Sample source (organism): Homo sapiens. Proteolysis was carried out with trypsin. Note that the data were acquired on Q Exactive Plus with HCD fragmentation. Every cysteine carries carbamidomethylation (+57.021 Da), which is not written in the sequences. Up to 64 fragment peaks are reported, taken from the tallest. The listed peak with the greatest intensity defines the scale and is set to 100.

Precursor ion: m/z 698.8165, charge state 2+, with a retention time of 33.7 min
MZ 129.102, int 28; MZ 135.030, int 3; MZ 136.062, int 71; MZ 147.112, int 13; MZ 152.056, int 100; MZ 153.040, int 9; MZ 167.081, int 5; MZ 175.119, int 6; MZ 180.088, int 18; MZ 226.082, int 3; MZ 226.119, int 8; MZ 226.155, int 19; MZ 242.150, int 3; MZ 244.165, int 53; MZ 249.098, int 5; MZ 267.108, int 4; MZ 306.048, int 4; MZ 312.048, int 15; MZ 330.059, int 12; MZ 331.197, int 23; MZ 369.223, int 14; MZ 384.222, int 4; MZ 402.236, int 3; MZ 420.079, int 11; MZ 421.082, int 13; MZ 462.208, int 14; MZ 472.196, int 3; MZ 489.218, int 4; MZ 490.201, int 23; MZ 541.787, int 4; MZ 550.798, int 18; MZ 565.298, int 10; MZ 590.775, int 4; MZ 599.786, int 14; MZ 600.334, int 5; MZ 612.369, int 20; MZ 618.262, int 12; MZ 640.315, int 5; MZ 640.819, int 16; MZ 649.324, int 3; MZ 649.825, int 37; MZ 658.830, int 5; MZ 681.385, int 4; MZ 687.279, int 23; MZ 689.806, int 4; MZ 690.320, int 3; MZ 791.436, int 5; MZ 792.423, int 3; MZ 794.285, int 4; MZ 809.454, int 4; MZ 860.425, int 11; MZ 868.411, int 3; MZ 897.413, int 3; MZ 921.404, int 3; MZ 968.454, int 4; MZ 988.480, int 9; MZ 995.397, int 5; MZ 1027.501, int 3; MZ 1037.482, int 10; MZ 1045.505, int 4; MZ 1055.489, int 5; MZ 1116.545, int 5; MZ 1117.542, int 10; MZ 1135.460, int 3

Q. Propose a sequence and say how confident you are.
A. (pyro)-QSPGHQS(ph)PLASPK, 0.99

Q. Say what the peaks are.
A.
- 129.102: y1-H2O
- 147.112: y1
- 226.155: y2-H2O
- 244.165: y2
- 331.197: y3
- 384.222: y4-H2O
- 402.236: y4
- 462.208: a5
- 472.196: b5-H2O
- 490.201: b5
- 550.798: y11-H3PO4^2
- 590.775: y11-H2O^2
- 599.786: y11^2
- 612.369: y6
- 618.262: b6
- 649.825: precursor-H3PO4^2
- 681.385: y7-H3PO4
- 687.279: b7-H3PO4
- 689.806: precursor-H2O^2
- 809.454: y8-H3PO4
- 897.413: b9-H3PO4
- 968.454: b10-H3PO4
- 995.397: b9
- 1055.489: b11-H3PO4
- 1135.460: b11-H2O